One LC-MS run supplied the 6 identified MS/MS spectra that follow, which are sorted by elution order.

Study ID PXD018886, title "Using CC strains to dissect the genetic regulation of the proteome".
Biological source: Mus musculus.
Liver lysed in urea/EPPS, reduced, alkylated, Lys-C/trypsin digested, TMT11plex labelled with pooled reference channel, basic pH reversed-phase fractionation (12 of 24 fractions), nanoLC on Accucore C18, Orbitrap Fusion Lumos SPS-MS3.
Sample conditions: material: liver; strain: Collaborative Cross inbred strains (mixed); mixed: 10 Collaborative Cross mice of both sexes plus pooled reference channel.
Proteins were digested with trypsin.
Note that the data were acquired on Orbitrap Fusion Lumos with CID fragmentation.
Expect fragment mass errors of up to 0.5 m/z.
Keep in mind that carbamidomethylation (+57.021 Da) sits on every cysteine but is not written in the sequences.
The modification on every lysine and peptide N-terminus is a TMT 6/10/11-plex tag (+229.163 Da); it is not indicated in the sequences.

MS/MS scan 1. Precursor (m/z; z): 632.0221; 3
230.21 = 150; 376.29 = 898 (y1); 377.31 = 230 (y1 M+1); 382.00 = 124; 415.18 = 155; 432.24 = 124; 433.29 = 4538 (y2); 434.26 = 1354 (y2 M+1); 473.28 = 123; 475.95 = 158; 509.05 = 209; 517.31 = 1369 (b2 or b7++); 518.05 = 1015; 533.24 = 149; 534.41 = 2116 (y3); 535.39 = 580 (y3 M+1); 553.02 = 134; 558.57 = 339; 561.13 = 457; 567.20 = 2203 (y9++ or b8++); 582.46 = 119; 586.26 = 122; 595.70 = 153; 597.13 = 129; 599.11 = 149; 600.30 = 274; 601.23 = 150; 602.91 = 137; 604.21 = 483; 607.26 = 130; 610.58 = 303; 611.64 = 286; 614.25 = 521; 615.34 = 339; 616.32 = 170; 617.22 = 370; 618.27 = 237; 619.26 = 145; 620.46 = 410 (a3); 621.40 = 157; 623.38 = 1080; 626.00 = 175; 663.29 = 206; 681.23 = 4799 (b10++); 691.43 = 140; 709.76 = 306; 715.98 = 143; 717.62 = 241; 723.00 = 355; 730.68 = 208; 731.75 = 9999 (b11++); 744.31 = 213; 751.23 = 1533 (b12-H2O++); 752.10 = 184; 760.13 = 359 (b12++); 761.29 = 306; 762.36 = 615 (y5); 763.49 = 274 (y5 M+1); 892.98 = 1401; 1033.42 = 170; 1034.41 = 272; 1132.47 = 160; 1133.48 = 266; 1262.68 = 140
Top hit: WTMLSNAVEVTGK
Confidence: 0.99

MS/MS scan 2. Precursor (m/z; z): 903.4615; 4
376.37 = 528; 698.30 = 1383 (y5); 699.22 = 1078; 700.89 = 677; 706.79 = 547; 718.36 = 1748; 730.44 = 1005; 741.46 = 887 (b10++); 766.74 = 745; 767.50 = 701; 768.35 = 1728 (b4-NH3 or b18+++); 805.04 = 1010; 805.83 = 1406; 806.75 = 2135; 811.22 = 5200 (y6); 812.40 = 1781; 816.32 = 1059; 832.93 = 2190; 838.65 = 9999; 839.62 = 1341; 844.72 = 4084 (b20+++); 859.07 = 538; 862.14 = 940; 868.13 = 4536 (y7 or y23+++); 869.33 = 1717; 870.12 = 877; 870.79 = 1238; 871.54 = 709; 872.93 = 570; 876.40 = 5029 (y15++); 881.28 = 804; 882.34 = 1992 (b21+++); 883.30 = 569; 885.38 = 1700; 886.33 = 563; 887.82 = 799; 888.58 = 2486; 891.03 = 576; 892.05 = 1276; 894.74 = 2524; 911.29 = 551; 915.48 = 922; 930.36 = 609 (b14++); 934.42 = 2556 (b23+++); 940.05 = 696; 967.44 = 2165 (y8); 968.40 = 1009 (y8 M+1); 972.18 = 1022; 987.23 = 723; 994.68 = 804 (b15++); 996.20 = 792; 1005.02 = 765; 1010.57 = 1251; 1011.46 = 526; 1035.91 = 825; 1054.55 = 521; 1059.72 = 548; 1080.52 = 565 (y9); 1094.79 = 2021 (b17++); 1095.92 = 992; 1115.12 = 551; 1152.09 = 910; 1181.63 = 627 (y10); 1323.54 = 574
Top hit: LWQQHSITEEIGHAQEANQTLVGIDWQHL
Confidence: 0.99

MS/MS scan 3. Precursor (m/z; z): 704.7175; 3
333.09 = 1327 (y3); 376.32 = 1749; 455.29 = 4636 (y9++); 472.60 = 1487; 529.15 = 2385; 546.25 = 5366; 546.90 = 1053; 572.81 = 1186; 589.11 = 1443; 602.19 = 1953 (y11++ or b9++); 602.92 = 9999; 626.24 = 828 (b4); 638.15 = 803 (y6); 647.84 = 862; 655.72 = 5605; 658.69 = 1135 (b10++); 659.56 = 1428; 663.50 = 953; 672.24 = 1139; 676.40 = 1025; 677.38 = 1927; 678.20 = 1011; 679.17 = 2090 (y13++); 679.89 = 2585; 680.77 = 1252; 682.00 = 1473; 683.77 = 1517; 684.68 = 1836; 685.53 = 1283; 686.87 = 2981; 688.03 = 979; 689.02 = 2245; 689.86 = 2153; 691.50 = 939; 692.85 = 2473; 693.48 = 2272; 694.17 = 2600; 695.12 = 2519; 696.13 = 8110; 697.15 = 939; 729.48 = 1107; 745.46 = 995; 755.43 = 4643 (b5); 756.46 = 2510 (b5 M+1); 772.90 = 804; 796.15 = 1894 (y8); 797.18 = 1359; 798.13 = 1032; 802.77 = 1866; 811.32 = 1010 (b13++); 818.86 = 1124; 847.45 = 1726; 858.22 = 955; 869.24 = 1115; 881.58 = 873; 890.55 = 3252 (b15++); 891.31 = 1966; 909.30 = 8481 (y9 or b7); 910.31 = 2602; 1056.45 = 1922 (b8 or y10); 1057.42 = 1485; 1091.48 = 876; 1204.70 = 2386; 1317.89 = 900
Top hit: VAIIEPGFFLTGM(ox)ASSAR
Confidence: 0.99

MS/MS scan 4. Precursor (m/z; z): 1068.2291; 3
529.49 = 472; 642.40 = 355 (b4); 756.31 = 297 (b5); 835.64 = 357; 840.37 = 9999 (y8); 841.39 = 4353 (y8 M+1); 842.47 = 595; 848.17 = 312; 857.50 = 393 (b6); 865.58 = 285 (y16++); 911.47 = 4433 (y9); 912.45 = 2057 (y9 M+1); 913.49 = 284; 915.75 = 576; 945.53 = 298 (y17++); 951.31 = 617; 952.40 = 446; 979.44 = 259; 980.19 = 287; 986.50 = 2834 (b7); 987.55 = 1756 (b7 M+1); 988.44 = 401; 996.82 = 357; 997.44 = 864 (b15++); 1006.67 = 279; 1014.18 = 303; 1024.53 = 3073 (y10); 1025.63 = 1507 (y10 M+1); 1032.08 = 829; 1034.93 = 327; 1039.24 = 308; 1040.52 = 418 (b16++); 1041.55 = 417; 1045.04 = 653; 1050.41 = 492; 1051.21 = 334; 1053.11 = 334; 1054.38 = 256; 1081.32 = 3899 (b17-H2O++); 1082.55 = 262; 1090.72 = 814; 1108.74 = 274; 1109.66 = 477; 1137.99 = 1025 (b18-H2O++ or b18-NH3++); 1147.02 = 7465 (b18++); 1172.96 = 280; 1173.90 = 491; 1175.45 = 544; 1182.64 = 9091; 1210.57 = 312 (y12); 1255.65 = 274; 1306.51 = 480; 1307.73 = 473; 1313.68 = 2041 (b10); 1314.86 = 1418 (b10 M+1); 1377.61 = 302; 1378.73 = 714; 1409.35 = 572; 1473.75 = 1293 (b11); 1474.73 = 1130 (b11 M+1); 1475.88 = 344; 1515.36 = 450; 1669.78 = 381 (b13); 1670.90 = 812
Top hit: SLVLNTEPTECPVCYSVLAPGEAVVLR
Confidence: 0.90

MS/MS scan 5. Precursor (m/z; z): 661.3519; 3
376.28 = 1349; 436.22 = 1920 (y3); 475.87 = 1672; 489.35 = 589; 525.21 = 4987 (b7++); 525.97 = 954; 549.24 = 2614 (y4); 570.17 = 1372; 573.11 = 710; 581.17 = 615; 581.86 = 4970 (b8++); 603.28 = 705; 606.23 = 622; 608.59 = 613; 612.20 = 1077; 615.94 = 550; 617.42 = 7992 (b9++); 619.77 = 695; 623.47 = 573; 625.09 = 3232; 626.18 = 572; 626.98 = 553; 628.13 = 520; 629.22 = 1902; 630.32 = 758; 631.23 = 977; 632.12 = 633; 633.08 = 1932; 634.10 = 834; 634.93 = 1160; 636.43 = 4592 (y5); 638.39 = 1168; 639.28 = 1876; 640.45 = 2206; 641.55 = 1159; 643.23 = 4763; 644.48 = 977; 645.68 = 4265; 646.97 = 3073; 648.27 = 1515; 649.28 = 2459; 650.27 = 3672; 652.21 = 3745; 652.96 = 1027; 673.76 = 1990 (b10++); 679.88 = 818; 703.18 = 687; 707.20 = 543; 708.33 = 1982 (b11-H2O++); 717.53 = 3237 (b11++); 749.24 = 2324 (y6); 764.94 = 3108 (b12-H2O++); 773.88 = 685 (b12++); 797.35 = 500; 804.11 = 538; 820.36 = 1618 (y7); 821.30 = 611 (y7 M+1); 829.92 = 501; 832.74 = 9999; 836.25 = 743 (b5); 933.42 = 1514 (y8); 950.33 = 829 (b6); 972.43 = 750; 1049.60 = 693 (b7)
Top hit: DMFNVNVLALSICTR
Confidence: 0.90

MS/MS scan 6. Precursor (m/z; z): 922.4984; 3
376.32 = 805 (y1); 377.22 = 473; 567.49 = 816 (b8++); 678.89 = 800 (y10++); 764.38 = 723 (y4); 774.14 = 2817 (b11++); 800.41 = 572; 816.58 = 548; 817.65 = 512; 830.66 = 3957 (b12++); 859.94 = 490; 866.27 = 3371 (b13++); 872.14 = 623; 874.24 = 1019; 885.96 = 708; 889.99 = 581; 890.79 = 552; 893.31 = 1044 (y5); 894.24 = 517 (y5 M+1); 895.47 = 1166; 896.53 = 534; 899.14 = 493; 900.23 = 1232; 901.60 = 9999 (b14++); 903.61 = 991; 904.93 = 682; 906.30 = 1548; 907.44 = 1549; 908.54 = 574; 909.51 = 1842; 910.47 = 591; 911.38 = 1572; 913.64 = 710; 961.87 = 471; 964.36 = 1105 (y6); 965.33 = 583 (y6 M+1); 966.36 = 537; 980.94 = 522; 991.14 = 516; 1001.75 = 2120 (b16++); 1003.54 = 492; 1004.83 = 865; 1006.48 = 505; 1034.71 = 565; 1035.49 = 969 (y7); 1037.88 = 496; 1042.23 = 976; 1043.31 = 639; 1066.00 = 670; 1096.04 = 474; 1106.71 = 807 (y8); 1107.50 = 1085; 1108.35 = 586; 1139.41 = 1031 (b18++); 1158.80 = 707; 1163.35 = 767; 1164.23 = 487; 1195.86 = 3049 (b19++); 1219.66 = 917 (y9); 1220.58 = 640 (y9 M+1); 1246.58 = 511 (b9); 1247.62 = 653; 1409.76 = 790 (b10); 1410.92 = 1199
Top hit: FPPATENFLYHLAAAEQM(ox)LK
Confidence: 0.99